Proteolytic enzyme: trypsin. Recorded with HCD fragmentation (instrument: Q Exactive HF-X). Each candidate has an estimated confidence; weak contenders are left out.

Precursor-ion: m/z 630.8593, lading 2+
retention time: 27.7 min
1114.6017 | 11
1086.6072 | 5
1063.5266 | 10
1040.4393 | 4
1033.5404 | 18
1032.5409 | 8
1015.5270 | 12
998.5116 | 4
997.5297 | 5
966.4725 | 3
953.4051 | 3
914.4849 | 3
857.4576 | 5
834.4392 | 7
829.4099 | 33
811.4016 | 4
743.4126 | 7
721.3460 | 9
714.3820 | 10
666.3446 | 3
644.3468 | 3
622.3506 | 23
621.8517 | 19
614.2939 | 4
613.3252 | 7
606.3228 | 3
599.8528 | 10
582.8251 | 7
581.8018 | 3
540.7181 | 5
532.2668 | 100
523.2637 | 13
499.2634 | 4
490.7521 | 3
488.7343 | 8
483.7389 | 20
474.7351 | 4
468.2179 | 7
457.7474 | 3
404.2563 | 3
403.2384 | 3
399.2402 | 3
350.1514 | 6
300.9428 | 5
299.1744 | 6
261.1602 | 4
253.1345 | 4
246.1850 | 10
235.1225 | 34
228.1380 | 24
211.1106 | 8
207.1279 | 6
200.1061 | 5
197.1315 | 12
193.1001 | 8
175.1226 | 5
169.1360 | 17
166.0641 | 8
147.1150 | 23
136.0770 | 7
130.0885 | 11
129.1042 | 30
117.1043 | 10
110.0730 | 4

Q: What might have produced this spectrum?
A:
#1 RLEASSVNGTVK (confident)

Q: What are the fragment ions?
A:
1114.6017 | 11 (b11)
1086.6072 | 5 (y11-H2O)
1063.5266 | 10 (?)
1040.4393 | 4 (?)
1033.5404 | 18 (?)
1032.5409 | 8 (?)
1015.5270 | 12 (b10)
998.5116 | 4 (b10-NH3)
997.5297 | 5 (b10-H2O)
966.4725 | 3 (?)
953.4051 | 3 (?)
914.4849 | 3 (b9)
857.4576 | 5 (b8)
834.4392 | 7 (?)
829.4099 | 33 (?)
811.4016 | 4 (?)
743.4126 | 7 (b7)
721.3460 | 9 (?)
714.3820 | 10 (?)
666.3446 | 3 (?)
644.3468 | 3 (b6)
622.3506 | 23 (prec-NH3(2+))
621.8517 | 19 (prec-H2O(2+))
614.2939 | 4 (?)
613.3252 | 7 (?)
606.3228 | 3 (?)
599.8528 | 10 (?)
582.8251 | 7 (?)
581.8018 | 3 (?)
540.7181 | 5 (?)
532.2668 | 100 (?)
523.2637 | 13 (?)
499.2634 | 4 (b10-H2O(2+))
490.7521 | 3 (?)
488.7343 | 8 (?)
483.7389 | 20 (?)
474.7351 | 4 (?)
468.2179 | 7 (?)
457.7474 | 3 (b9(2+))
404.2563 | 3 (y4)
403.2384 | 3 (?)
399.2402 | 3 (b3)
350.1514 | 6 (?)
300.9428 | 5 (?)
299.1744 | 6 (?)
261.1602 | 4 (?)
253.1345 | 4 (?)
246.1850 | 10 (y2)
235.1225 | 34 (?)
228.1380 | 24 (?)
211.1106 | 8 (?)
207.1279 | 6 (?)
200.1061 | 5 (?)
197.1315 | 12 (?)
193.1001 | 8 (?)
175.1226 | 5 (?)
169.1360 | 17 (?)
166.0641 | 8 (?)
147.1150 | 23 (y1)
136.0770 | 7 (?)
130.0885 | 11 (y1-NH3)
129.1042 | 30 (y1-H2O)
117.1043 | 10 (?)
110.0730 | 4 (?)

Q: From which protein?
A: Adhesin domain-containing protein (CKN69_00425, A0A7Z8G5Q1, Carnobacterium divergens), residues 442 to 453 (not unique: other genes encoding it, 1).

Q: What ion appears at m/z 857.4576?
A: The peak at m/z 857.4576 belongs to b8, i.e. the first 8 residues (RLEASSVN), charge 1+.

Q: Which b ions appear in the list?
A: b3, b6, b7, b8, b9, b10 and b11.

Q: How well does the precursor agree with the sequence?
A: m/z (calc) = 630.8490; error = +16.4 ppm.